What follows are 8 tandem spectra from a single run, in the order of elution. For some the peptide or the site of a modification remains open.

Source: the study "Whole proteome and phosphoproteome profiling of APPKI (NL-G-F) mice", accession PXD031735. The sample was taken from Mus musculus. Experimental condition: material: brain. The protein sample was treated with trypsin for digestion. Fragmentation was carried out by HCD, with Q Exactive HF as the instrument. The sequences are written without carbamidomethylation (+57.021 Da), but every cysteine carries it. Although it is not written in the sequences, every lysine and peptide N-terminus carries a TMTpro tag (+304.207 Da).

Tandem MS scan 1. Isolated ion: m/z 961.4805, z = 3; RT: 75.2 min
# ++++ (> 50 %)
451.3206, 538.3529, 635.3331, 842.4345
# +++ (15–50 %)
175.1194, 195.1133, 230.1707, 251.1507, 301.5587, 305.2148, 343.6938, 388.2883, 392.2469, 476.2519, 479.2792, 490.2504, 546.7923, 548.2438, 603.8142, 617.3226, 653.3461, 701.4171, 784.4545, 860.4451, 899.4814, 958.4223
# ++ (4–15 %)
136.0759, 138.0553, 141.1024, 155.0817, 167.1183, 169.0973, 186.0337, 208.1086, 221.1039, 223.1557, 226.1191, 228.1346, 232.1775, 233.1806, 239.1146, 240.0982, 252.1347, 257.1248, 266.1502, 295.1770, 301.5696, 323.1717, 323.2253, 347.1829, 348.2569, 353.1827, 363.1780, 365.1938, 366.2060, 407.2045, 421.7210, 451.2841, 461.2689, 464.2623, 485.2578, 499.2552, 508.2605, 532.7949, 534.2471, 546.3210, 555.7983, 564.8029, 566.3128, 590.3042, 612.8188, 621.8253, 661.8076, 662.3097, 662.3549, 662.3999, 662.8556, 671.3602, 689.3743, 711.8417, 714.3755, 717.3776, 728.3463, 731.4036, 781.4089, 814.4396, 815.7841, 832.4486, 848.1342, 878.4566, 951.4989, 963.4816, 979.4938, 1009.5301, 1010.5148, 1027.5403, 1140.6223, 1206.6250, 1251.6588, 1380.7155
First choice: SSSS(+79.97)PQHLNVQQLQDM(+15.99)YSK selected as M+1 (confidence 0.90)
Modified residues: phosphorylation on S4 and oxidation on M16
Peak assignments: 136.0759 [immonium Y]; 305.2148 [intact tag]; 363.1780 [int(PQH)]; 365.1938 [int(HLN)]; 392.2469 [b1]; 451.2841 [a2]; 451.3206 [y1]; 461.2689 [b2-H2O]; 464.2623 [int(HLNV)]; 479.2792 [b2]; 499.2552 [b7-H3PO4^2+]; 538.3529 [y2]; 548.2438 [b7^2+]; 555.7983 [b8-H3PO4^2+]; 566.3128 [b3]; 590.3042 [int(PQHLN)]; 612.8188 [b9-H3PO4^2+]; 635.3331 [b4-H3PO4]; 661.8076 [b9^2+]; 662.3097 [b9^2+ isotope]; 662.3549 [b10-H3PO4^2+]; 662.8556 [b10-H3PO4^2+ isotope]; 689.3743 [int(PQHLNV)]; 701.4171 [y3]; 784.4545 [y4-CH4SO]; 860.4451 [b6-H3PO4]; 899.4814 [y5-CH4SO]; 958.4223 [b6]; 963.4816 [y5]; 1027.5403 [y6-CH4SO]; 1140.6223 [y7-CH4SO]

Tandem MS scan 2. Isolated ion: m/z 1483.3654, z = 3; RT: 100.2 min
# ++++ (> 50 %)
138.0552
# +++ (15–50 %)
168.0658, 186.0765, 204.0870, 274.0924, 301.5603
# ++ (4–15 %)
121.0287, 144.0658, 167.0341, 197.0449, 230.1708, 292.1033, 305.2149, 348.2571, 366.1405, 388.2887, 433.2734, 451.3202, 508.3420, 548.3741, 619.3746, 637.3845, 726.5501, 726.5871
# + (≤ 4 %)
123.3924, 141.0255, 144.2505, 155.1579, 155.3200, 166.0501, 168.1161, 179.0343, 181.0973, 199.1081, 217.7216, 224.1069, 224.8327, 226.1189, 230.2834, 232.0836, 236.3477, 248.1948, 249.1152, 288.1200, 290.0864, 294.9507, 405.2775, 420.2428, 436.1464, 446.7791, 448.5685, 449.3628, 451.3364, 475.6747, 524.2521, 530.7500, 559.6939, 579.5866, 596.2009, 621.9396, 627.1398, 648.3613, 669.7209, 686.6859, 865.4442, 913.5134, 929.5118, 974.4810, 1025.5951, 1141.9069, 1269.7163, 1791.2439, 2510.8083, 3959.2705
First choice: unassigned

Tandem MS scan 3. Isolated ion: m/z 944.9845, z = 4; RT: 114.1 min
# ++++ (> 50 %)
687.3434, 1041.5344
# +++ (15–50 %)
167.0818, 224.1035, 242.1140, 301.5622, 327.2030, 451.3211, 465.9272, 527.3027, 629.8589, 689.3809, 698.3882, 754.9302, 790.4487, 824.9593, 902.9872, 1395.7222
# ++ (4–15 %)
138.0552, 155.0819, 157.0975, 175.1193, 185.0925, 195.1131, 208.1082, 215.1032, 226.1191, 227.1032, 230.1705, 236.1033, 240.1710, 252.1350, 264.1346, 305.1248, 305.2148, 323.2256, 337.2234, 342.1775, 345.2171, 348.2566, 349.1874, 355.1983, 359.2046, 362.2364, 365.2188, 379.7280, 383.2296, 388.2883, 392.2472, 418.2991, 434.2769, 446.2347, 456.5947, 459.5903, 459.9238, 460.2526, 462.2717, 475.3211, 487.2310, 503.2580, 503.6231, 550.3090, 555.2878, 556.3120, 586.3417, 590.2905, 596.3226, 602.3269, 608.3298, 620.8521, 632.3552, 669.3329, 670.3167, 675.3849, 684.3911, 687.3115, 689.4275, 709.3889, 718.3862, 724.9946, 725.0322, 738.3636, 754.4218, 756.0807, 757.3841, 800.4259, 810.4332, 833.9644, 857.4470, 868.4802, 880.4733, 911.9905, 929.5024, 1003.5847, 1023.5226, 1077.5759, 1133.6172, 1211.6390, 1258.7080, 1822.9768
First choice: RLN(+0.98)NLS(+79.97)PASHLASSSPPPGLPSGLPSGLPSGSPSR (confidence 0.90)
Modified residues: deamidation on N3 and phosphorylation on S6 | Error: -3.4 ppm
Peak assignments: 175.1193 [y1]; 224.1035 [int(PSG-H2O)]; 242.1140 [int(PSG)]; 252.1350 [y5^2+]; 305.2148 [intact tag]; 342.1775 [y3-NH3]; 345.2171 [b3^2+]; 349.1874 [int(PPPG)]; 355.1983 [int(GLPS)]; 359.2046 [y3]; 365.2188 [int(PPGL)]; 446.2347 [y4]; 462.2717 [int(PPPGL)]; 503.2580 [y5]; 590.2905 [y6]; 620.8521 [b9-H3PO4^2+]; 669.3329 [y7-H2O]; 670.3167 [y7-NH3]; 687.3434 [y7]; 689.3809 [b10-H3PO4^2+]; 689.4275 [b3]; 800.4259 [y8]; 824.9593 [b13-H3PO4^2+]; 857.4470 [y9]; 868.4802 [b14-H3PO4^2+]; 880.4733 [y19^2+]; 911.9905 [b15-H3PO4^2+]; 1023.5226 [y11-H2O]; 1041.5344 [y11]; 1211.6390 [y13]; 1395.7222 [y15]; 1822.9768 [b15-H3PO4]

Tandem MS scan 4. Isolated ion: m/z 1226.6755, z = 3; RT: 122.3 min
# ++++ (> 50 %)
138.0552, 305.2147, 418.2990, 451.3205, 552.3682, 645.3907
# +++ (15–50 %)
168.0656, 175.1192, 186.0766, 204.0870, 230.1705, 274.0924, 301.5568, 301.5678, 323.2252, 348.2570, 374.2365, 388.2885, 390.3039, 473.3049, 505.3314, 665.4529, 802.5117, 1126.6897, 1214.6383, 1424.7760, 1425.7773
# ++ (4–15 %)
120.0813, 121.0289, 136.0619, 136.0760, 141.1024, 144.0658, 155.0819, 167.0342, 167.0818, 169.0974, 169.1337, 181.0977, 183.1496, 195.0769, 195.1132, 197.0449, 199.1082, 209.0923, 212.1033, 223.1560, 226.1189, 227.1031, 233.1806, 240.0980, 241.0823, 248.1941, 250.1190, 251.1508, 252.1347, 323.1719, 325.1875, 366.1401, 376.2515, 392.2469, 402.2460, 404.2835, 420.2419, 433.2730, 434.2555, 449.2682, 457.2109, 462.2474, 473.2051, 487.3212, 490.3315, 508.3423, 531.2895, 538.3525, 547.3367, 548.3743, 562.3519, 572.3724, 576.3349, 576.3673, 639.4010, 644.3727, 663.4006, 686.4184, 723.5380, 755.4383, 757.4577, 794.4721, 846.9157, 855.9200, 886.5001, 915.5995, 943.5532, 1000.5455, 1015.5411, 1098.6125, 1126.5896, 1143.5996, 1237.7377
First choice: LSAS(+79.97)PQEVGKPYLESFQPNLHITK selected as M+2 (confidence 0.98)
Modified residues: phosphorylation on S4 | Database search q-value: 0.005
Peak assignments: 120.0813 [immonium F]; 136.0760 [immonium Y]; 305.2147 [intact tag]; 325.1875 [int(PNL)]; 390.3039 [a1]; 418.2990 [b1]; 451.3205 [y1]; 462.2474 [int(PNLH)]; 487.3212 [b2-H2O]; 505.3314 [b2]; 548.3743 [a3]; 552.3682 [y2]; 576.3673 [b3]; 645.3907 [b4-H3PO4]; 665.4529 [y3]; 794.4721 [b10-H3PO4^2+]; 802.5117 [y4]; 915.5995 [y5]; 943.5532 [int(PQEVGK)]; 1098.6125 [b8-H3PO4]; 1126.6897 [y7]

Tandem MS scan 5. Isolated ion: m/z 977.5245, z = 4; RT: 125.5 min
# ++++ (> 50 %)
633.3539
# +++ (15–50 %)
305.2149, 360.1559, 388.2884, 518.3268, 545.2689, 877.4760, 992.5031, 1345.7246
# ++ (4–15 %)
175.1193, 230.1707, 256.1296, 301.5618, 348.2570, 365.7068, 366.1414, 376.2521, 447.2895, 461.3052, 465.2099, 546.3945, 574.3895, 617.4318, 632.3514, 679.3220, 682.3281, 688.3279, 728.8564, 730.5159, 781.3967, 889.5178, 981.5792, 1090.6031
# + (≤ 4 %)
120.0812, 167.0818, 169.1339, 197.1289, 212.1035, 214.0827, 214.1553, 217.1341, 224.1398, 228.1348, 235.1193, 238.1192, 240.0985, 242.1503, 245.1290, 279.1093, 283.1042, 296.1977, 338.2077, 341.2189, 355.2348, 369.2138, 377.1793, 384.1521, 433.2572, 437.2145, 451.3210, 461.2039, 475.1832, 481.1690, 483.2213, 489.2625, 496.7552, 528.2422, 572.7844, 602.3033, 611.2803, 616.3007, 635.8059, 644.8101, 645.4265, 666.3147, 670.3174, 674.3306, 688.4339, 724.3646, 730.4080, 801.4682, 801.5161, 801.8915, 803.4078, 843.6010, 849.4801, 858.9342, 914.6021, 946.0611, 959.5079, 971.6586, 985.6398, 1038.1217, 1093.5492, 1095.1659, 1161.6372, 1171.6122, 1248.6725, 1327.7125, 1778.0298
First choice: AAADPFDTS(+79.97)SGSVQLIAIKPSALPVVHPASDR selected as M+1 (confidence 0.35) / AAADPFDTSS(+79.97)GSVQLIAIKPSALPVVHPASDR selected as M+1 (confidence 0.30) / AAADPFDTSSGS(+79.97)VQLIAIKPSALPVVHPASDR selected as M+1 (confidence 0.30)
These differ only in where the modification sits.
Peak assignments, taking the likeliest candidate: 120.0812 [immonium F]; 169.1339 [int(PV-CO)]; 175.1193 [y1]; 197.1289 [int(PV)]; 214.1553 [int(QL-CO)]; 217.1341 [int(PF-CO)]; 228.1348 [int(VQ)]; 235.1193 [int(HP)]; 238.1192 [int(PSA-H2O)]; 242.1503 [int(QL)]; 245.1290 [int(PF)]; 256.1296 [int(PSA)]; 296.1977 [int(PVV)]; 305.2149 [intact tag]; 341.2189 [int(VQL)]; 348.2570 [a1]; 355.2348 [int(QLI)]; 360.1559 [y3-NH3]; 369.2138 [int(PSAL)]; 376.2521 [b1]; 377.1793 [y3]; 433.2572 [int(PVVH)]; 447.2895 [b2]; 461.2039 [int(PFDT)]; 475.1832 [int(DPFD)]; 489.2625 [y9^2+]; 518.3268 [b3]; 528.2422 [y5-NH3]; 545.2689 [y5]; 546.3945 [int(IK)]; 617.4318 [int(AIK)]; 633.3539 [b4]; 682.3281 [y6]; 688.4339 [int(KPSA)]; 730.4080 [b5]; 730.5159 [int(IAIK)]; 781.3967 [y7]; 849.4801 [a6]; 877.4760 [b6]; 889.5178 [y14^2+]; 946.0611 [y15^2+]; 959.5079 [y9-H2O]; 981.5792 [y16^2+]; 992.5031 [b7]; 1038.1217 [y17^2+]; 1090.6031 [y10]; 1093.5492 [b8]; 1161.6372 [y11]; 1248.6725 [y12]; 1327.7125 [y13-H2O]; 1345.7246 [y13]; 1778.0298 [y14]

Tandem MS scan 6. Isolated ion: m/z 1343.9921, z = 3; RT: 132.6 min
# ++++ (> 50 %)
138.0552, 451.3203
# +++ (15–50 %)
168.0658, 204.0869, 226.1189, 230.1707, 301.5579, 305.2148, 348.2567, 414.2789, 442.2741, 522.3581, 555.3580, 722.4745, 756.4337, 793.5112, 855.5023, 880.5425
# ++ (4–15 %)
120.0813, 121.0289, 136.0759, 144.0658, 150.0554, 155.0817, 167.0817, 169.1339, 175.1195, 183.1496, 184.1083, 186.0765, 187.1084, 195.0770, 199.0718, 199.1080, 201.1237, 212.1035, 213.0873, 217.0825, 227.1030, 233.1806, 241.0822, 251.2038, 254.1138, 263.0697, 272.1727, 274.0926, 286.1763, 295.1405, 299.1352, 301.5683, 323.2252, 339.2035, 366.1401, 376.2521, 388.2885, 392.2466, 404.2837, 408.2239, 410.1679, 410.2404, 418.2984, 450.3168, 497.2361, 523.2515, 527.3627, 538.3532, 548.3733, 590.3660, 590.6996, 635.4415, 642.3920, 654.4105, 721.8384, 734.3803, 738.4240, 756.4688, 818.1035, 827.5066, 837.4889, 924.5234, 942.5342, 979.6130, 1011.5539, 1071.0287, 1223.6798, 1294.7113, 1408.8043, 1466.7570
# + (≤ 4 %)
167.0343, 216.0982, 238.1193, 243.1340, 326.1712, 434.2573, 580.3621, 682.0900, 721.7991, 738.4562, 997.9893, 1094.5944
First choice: HLSNVSS(+79.97)TGSIDM(+15.99)VDS(+79.97)PQLATLADEVSASLAK selected as M+2 (confidence 0.30) / HLSNVSST(+79.97)GSIDM(+15.99)VDS(+79.97)PQLATLADEVSASLAK selected as M+2 (confidence 0.20) / HLSNVSSTGS(+79.97)IDM(+15.99)VDS(+79.97)PQLATLADEVSASLAK selected as M+2 (confidence 0.15) / HLSNVSSTGSIDM(+15.99)VDS(+79.97)PQLAT(+79.97)LADEVSASLAK selected as M+2 (confidence 0.10)
These differ only in where the modification sits.
Peak assignments, taking the likeliest candidate: 187.1084 [int(VS)]; 201.1237 [int(LS)]; 226.1189 [int(PQ)]; 263.0697 [int(DM(+15.99))]; 286.1763 [int(LAT)]; 305.2148 [intact tag]; 339.2035 [int(PQL)]; 410.2404 [int(PQLA)]; 414.2789 [a1]; 442.2741 [b1]; 451.3203 [y1]; 522.3581 [y2]; 527.3627 [a2]; 555.3580 [b2]; 635.4415 [y3]; 642.3920 [b3]; 722.4745 [y4]; 738.4240 [b4-H2O]; 756.4337 [b4]; 793.5112 [y5]; 827.5066 [a5]; 837.4889 [b5-H2O]; 855.5023 [b5]; 880.5425 [y6]; 924.5234 [b6-H2O]; 942.5342 [b6]; 979.6130 [y7]; 1011.5539 [b7-H3PO4]; 1223.6798 [y9]; 1294.7113 [y10]

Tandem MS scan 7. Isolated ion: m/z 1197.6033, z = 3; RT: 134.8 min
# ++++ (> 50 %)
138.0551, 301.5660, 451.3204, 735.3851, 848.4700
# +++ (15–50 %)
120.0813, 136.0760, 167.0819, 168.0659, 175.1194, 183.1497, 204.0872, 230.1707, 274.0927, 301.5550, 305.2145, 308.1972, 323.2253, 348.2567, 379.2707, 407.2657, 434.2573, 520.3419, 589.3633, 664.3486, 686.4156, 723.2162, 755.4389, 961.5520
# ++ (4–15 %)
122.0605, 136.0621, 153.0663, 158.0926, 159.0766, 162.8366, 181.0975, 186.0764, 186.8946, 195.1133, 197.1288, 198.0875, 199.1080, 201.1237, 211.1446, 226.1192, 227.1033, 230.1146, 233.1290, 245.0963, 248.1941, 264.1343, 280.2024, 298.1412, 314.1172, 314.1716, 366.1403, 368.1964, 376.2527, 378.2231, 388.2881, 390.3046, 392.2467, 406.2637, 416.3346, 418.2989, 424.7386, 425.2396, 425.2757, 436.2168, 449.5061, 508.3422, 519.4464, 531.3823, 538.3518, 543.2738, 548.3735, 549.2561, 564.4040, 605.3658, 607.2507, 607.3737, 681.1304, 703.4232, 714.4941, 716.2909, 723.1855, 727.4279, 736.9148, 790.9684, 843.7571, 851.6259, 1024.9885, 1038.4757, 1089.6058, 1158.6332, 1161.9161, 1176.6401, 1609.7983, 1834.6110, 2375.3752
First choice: ETEALLQSIGISPEPPLVPTPM(+15.99)S(+79.97)PS(+79.97)SK selected as M+1 (confidence 0.75) / ETEALLQSIGISPEPPLVPTPM(+15.99)S(+79.97)PSS(+79.97)K selected as M+1 (confidence 0.05)
These differ only in where the modification sits.
Peak assignments, taking the likeliest candidate: 305.2145 [intact tag]; 308.1972 [int(PPL)]; 314.1716 [int(EAL)]; 406.2637 [a1]; 407.2657 [int(PPLV)]; 434.2573 [b1]; 436.2168 [y5-H3PO4^2+]; 451.3204 [y1]; 520.3419 [y2-H2O]; 538.3518 [y2]; 605.3658 [int(PPLVPT)]; 607.2507 [y7^2+]; 607.3737 [y3-H3PO4]; 664.3486 [b3]; 735.3851 [b4]; 848.4700 [b5]; 961.5520 [b6]; 1089.6058 [b7]; 1158.6332 [b8-H2O]; 1176.6401 [b8]

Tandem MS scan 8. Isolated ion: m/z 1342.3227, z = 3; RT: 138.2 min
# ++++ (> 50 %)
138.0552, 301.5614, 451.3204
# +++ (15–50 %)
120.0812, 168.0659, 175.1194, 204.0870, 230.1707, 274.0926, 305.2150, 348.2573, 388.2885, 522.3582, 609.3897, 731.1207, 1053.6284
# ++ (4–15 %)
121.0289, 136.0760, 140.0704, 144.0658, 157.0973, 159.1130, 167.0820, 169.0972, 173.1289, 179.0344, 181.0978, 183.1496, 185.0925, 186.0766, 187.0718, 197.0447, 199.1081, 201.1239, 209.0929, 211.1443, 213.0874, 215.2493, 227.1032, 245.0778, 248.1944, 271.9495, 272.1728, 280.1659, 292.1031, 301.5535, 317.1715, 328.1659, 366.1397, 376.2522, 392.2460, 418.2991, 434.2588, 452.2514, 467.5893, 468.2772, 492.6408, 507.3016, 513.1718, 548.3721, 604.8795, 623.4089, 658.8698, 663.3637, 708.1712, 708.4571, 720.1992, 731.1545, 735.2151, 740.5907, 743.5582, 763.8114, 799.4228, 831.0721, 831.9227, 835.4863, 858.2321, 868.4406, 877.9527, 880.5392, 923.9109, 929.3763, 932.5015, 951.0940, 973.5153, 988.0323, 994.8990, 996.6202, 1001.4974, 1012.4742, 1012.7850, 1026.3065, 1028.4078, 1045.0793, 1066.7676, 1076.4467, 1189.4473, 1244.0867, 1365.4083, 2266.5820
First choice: M(+15.99)KESETFSDS(+79.97)S(+79.97)PIEIIDEFPTFVSAK selected as M+2 (confidence 0.20) / M(+15.99)KESETFS(+79.97)DSS(+79.97)PIEIIDEFPTFVSAK selected as M+2 (confidence 0.20) / M(+15.99)KESET(+79.97)FSDSS(+79.97)PIEIIDEFPTFVSAK selected as M+2 (confidence 0.15) / M(+15.99)KES(+79.97)ETFSDSS(+79.97)PIEIIDEFPTFVSAK selected as M+2 (confidence 0.10)
These differ only in where the modification sits.
Peak assignments, taking the likeliest candidate: 120.0812 [immonium F]; 305.2150 [intact tag]; 451.3204 [y1]; 452.2514 [b1]; 507.3016 [b3^2+]; 522.3582 [y2]; 609.3897 [y3]; 708.4571 [y4]; 1053.6284 [y7]